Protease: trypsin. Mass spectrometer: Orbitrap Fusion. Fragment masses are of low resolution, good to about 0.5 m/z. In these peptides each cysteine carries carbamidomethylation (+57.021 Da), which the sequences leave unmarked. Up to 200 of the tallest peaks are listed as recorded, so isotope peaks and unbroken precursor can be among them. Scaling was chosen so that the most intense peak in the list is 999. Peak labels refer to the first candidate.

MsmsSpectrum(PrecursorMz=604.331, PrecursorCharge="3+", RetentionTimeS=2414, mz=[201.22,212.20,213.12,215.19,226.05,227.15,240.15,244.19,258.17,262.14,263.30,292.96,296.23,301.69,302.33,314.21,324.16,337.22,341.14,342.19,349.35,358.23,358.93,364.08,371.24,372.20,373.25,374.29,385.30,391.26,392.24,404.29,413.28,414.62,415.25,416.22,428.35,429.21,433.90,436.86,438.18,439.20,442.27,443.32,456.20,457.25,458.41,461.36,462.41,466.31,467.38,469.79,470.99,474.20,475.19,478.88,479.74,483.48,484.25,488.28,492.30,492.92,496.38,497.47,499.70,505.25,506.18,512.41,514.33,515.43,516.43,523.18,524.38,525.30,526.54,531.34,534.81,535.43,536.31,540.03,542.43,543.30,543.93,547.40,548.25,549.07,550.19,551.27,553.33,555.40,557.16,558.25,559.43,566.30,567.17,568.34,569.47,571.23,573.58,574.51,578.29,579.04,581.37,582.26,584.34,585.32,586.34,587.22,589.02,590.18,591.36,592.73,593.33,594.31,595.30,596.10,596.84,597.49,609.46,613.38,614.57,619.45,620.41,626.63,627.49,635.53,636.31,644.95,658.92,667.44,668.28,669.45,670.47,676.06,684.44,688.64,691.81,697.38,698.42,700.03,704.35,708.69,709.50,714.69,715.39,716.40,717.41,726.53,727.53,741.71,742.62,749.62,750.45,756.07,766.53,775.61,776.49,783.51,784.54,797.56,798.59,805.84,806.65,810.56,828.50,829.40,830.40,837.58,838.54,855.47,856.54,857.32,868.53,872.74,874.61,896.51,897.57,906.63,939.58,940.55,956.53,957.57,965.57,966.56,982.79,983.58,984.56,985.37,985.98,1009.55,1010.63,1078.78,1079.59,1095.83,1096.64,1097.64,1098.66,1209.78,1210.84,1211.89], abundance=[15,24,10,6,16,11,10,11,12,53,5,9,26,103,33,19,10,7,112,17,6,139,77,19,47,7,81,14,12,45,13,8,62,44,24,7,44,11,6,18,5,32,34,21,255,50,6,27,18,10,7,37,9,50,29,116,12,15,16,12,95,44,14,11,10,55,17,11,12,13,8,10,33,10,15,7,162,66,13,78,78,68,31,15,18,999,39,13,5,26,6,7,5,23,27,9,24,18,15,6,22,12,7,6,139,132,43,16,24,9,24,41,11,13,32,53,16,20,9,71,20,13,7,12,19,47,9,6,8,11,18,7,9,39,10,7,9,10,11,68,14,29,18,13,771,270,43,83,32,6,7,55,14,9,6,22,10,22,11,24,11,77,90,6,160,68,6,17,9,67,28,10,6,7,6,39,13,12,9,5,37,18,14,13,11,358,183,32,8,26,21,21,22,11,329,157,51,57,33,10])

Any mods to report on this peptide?
No modifications to list.

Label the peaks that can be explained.
262.14 -> y2; 296.23 -> b3-H2O; 301.69 -> y5(2+); 358.23 -> y6(2+); 373.25 -> y3-H2O; 374.29 -> y3-H2O+i; 391.26 -> y3; 392.24 -> y3+i; 413.28 -> b4; 478.88 -> y8(2+); 492.30 -> b9(2+); 505.25 -> y4; 506.18 -> y4+i; 524.38 -> b5-H2O; 525.30 -> b5-H2O+i; 542.43 -> b5; 549.07 -> b10(2+); 584.34 -> y5-H2O; 613.38 -> b6; 614.57 -> b6+i; 635.53 -> y11(2+); 700.03 -> y12(2+); 715.39 -> y6; 716.40 -> y6+i; 726.53 -> b7; 727.53 -> b7+i; 749.62 -> y13(2+); 828.50 -> y7; 829.40 -> y7+i; 855.47 -> b8; 956.53 -> y8; 957.57 -> y8+i; 983.58 -> b9; 984.56 -> b9+i; 1096.64 -> b10; 1097.64 -> b10+i; 1209.78 -> b11; 1210.84 -> b11+i

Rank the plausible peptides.
VTIVEALEQILPNEDK
Reliability: 99%